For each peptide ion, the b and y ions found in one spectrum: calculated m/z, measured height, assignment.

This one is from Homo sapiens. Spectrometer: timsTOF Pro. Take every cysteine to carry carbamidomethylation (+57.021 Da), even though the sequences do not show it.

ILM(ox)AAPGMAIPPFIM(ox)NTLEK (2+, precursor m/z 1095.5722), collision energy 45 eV
227.175	20	b(2)
374.211	70	b(3)
445.248	100	b(4)
490.287	35	y(4)
516.285	55	b(5)
604.330	28	y(5)
613.338	33	b(6)
670.359	7	b(7)
801.400	28	b(8)
864.450	19	y(7)
872.437	36	b(9)
985.521	51	b(10)
1108.571	31	y(9)
1205.623	88	y(10)
1318.708	34	y(11)
1326.695	7	b(13)
1389.745	40	y(12)
1520.785	33	y(13)
1674.859	30	y(15)

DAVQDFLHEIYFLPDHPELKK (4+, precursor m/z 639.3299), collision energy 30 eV
275.208	57	y(2)
376.227	100	y(6)++
482.267	98	y(8)++
529.225	91	b(5)
538.809	99	y(9)++
612.343	28	y(10)++
614.387	83	y(5)
751.446	67	y(6)
789.378	28	b(7)
866.473	25	y(7)
883.467	82	y(14)++
963.526	69	y(8)
1013.543	60	y(16)++
1135.086	11	y(18)++
1140.552	72	b(19)++
1223.678	73	y(10)
1386.742	24	y(11)

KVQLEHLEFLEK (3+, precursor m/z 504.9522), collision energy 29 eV
276.155	46	y(2)
356.229	43	b(3)
368.211	63	b(6)++
389.239	37	y(3)
458.250	49	y(7)++
469.313	34	b(4)
489.274	100	b(8)++
536.308	56	y(4)
562.809	57	b(9)++
579.314	54	y(9)++
598.356	92	b(5)
619.351	39	b(10)++
643.343	23	y(10)++
665.350	31	y(5)
692.877	62	y(11)++
735.415	26	b(6)
778.435	38	y(6)
848.499	40	b(7)
915.493	27	y(7)
977.541	20	b(8)
1044.536	19	y(8)
1124.610	13	b(9)
1157.620	33	y(9)

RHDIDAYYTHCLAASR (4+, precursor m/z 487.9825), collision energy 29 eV
205.101	3	b(3)++
261.643	29	b(4)++
262.151	21	y(2)
294.167	19	b(2)
319.156	19	b(5)++
333.188	23	y(3)
354.675	32	b(6)++
404.225	30	y(4)
407.703	23	y(7)++
409.194	39	b(3)
436.206	22	b(7)++
458.227	48	y(8)++
517.309	36	y(5)
522.278	9	b(4)
539.759	35	y(9)++
621.290	24	y(10)++
637.305	100	b(5)
677.340	47	y(6)
708.342	34	b(6)
714.322	14	y(12)++
716.807	18	b(11)++
814.399	20	y(7)
844.386	14	b(14)++
871.406	22	b(7)
915.447	12	y(8)
1034.469	9	b(8)
1078.510	4	y(9)

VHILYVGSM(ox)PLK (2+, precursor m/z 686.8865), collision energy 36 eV
237.135	63	b(2)
260.197	28	y(2)
350.219	100	b(3)
357.250	29	y(3)
463.303	33	b(4)
504.285	18	y(4)
591.317	18	y(5)
626.366	21	b(5)
648.339	15	y(6)
725.434	14	b(6)
747.407	11	y(7)
782.456	20	b(7)
869.488	8	b(8)
910.470	34	y(8)
1016.523	4	b(9)
1023.554	18	y(9)
1136.638	14	y(10)
1226.660	8	b(11)

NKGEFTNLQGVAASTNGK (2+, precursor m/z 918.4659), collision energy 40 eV
204.134	100	y(2)
419.225	39	y(4)
429.209	22	b(4)
576.278	63	b(5)
577.294	21	y(6)
648.331	30	y(7)
747.400	26	y(8)
804.421	32	y(9)
932.480	60	y(10)
1188.601	34	b(11)
1260.654	43	y(13)
1632.798	72	b(16)

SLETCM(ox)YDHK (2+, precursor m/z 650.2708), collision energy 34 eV
284.172	100	y(2)
330.166	41	b(3)
399.199	45	y(3)
562.262	30	y(4)
591.244	20	b(5)
709.297	30	y(5)
869.328	68	y(6)
901.343	49	b(7)
970.376	34	y(7)
1099.418	26	y(8)

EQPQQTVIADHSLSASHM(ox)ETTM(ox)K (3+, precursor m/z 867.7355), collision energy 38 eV
258.108	49	b(2)
483.220	54	b(4)
496.244	48	y(4)
534.228	31	y(9)++
712.326	9	b(6)
772.322	81	y(6)
811.394	32	b(7)
839.364	35	y(15)++
895.906	29	y(16)++
909.380	31	y(7)
915.442	31	b(17)++
945.440	34	y(17)++
995.516	28	b(9)
995.964	68	y(18)++
996.412	7	y(8)
1053.481	44	b(19)++
1059.993	100	y(19)++
1067.450	27	y(9)
1124.023	28	y(20)++
1172.549	64	y(21)++
1354.598	7	y(12)

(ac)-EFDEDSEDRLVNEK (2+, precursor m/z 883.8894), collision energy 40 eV
276.155	35	y(2)
319.129	50	b(2)
390.198	100	y(3)
434.156	70	b(3)
489.267	53	y(4)
563.198	25	b(4)
602.351	18	y(5)
678.225	50	b(5)
758.452	20	y(6)
765.257	37	b(6)
873.479	33	y(7)
894.300	20	b(7)
1002.521	22	y(8)
1009.327	33	b(8)
1089.553	40	y(9)
1204.580	41	y(10)
1278.512	9	b(10)
1333.623	19	y(11)
1377.580	30	b(11)
1448.650	9	y(12)
1491.623	39	b(12)
1620.666	19	b(13)

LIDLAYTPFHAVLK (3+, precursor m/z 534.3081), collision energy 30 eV
227.175	22	b(2)
260.197	42	y(2)
342.202	41	b(3)
359.265	34	y(3)
406.245	49	y(7)++
430.302	26	y(4)
455.286	40	b(4)
456.769	63	y(8)++
526.324	28	b(5)
538.300	42	y(9)++
567.361	39	y(5)
573.819	35	y(10)++
687.874	23	y(12)++
689.387	5	b(6)
714.430	22	y(6)
811.482	100	y(7)
912.530	49	y(8)
1075.594	33	y(9)
1146.631	32	y(10)
1341.720	15	b(12)